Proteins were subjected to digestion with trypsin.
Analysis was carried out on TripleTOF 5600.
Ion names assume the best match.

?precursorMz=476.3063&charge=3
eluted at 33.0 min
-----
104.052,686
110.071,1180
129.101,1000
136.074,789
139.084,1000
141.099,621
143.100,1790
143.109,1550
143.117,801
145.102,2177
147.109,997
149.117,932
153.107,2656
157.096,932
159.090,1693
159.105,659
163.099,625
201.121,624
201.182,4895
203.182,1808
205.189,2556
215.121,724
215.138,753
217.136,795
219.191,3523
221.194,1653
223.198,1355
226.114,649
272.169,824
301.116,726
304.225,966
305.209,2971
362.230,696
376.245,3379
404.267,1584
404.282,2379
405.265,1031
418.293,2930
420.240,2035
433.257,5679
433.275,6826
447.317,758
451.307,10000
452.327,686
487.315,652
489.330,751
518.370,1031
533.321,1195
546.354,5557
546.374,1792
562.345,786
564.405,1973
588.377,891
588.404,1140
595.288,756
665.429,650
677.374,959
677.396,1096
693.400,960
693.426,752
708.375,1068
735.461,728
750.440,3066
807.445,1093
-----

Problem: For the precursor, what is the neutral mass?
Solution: 1425.897 Da, where the mass equals 3 times (m/z − 1.00728).

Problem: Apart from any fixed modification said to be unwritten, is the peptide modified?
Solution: Yep: an iTRAQ 8-plex tag on the N-terminus and an iTRAQ 8-plex tag on K7.

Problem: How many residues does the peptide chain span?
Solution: Peptide length = 7 residues.

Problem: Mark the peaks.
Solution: y2 +LK[iTRAQ8plex] = 564.41; b1 +[iTRAQ8plex]-Q = 433.28; b2 +I = 546.35; b3 +F = 693.43; b4 +G = 750.44; y6-NH3²⁺ = 489.33; a2 = 518.37; a3 = 665.43

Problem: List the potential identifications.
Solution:
1. [iTRAQ8plex]-QIFGILK[iTRAQ8plex] (prob. 0.90)